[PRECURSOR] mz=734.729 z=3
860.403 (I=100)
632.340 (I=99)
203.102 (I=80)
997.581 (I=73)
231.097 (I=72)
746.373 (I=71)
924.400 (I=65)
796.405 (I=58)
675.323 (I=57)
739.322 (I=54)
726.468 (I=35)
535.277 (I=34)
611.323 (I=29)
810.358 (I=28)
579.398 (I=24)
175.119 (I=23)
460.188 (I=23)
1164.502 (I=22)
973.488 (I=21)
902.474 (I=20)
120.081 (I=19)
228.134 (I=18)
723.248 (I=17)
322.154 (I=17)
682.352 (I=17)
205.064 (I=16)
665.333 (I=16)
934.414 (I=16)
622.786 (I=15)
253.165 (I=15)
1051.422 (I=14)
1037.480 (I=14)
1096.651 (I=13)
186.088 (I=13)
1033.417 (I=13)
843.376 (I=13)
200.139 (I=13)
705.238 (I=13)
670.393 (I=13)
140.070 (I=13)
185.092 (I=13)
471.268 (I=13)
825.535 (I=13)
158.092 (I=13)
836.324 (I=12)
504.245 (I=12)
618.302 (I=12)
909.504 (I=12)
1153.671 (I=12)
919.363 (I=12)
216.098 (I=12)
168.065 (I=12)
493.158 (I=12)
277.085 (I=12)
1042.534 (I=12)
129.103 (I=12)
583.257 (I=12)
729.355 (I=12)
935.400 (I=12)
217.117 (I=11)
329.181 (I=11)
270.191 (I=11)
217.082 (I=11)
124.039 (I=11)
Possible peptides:
1) IRPLVFVGDVGM(+15.99)GVNPPAGYK: very high
Theoretical neutral mass: 2201.1667 Da | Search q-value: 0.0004 | Order taken from the database: I1-R2, P3-V5, G8-D9, G13-N15, P16-K21
Annotation:
860.403 (I=100) (n/a)
632.340 (I=99) (y6)
203.102 (I=80) (n/a)
997.581 (I=73) (b9)
231.097 (I=72) (n/a)
746.373 (I=71) (n/a)
924.400 (I=65) (n/a)
796.405 (I=58) (n/a)
675.323 (I=57) (n/a)
739.322 (I=54) (n/a)
726.468 (I=35) (b6)
535.277 (I=34) (n/a)
611.323 (I=29) (n/a)
810.358 (I=28) (n/a)
579.398 (I=24) (b5)
175.119 (I=23) (b3-H2O++)
460.188 (I=23) (n/a)
1164.502 (I=22) (n/a)
973.488 (I=21) (n/a)
902.474 (I=20) (y9)
120.081 (I=19) (Imm-F)
228.134 (I=18) (n/a)
723.248 (I=17) (n/a)
322.154 (I=17) (n/a)
682.352 (I=17) (n/a)
205.064 (I=16) (n/a)
665.333 (I=16) (n/a)
934.414 (I=16) (n/a)
622.786 (I=15) (n/a)
253.165 (I=15) (b2-NH3)
1051.422 (I=14) (n/a)
1037.480 (I=14) (n/a)
1096.651 (I=13) (b10)
186.088 (I=13) (n/a)
1033.417 (I=13) (n/a)
843.376 (I=13) (n/a)
200.139 (I=13) (n/a)
705.238 (I=13) (n/a)
670.393 (I=13) (n/a)
140.070 (I=13) (n/a)
185.092 (I=13) (n/a)
471.268 (I=13) (n/a)
825.535 (I=13) (b7)
158.092 (I=13) (n/a)
836.324 (I=12) (n/a)
504.245 (I=12) (n/a)
618.302 (I=12) (n/a)
909.504 (I=12) (n/a)
1153.671 (I=12) (b11)
919.363 (I=12) (n/a)
216.098 (I=12) (n/a)
168.065 (I=12) (n/a)
493.158 (I=12) (n/a)
277.085 (I=12) (n/a)
1042.534 (I=12) (y11-CH4SO)
129.103 (I=12) (y1-H2O)
583.257 (I=12) (n/a)
729.355 (I=12) (y7-NH3)
935.400 (I=12) (n/a)
217.117 (I=11) (n/a)
329.181 (I=11) (n/a)
270.191 (I=11) (b2)
217.082 (I=11) (n/a)
124.039 (I=11) (n/a)

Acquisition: Protease used: trypsin. Mass spectrometer Q Exactive, fragmentation HCD.